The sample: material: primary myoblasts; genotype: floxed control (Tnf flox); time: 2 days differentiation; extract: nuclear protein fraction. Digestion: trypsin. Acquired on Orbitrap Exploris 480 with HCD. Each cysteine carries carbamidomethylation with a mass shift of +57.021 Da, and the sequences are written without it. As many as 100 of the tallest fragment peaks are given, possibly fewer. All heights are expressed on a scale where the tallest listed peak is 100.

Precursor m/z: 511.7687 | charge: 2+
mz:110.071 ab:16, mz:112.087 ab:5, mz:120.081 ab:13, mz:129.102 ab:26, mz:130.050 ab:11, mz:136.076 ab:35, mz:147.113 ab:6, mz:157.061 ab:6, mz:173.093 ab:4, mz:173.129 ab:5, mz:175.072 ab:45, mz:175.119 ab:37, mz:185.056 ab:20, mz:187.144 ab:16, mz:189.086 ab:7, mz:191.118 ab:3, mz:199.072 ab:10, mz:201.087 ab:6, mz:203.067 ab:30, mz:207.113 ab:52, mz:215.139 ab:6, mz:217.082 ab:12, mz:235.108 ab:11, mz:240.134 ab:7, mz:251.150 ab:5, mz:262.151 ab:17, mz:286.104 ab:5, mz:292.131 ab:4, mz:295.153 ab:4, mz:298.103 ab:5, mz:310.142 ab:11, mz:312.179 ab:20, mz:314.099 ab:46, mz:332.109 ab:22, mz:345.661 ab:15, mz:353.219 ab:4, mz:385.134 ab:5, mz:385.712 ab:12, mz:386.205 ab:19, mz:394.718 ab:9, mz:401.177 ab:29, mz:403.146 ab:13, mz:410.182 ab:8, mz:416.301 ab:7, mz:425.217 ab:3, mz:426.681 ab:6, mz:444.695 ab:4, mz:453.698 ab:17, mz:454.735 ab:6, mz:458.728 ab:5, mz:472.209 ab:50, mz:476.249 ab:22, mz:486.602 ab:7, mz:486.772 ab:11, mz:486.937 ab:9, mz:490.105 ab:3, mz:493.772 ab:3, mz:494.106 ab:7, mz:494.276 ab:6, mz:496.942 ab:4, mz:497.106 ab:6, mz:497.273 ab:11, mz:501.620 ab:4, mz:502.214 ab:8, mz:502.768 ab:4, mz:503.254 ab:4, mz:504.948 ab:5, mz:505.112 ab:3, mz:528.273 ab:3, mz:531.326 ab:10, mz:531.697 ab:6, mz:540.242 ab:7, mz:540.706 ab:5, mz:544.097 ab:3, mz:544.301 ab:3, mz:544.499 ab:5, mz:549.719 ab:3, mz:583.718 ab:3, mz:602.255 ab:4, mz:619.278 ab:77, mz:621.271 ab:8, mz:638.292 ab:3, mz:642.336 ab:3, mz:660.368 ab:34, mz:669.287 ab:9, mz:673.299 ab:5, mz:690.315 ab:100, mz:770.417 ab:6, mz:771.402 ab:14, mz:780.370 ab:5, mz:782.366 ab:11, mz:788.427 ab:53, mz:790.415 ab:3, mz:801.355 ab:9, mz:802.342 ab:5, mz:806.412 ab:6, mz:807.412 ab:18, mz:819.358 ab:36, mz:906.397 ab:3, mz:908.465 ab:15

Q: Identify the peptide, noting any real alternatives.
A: {"AYQEDLKR": 0.99}

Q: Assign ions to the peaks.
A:
112.087: R-NH3 immonium
136.076: Y immonium
175.119: y1
207.113: a2
235.108: b2
385.712: y6-H2O^2+
386.205: y6-NH3^2+
394.718: y6^2+
416.301: y3
476.249: y7^2+
503.254: parent-NH3^2+
531.326: y4
660.368: y5
770.417: y6-H2O
771.402: y6-NH3
788.427: y6
Likely also present: DSEAFCHR, charge 2, m/z 511.21; its peaks: b2 203.067, y2 312.179, b3 332.109, b4 403.146, y3 472.209, y4 619.278, y5 690.315, y6 819.358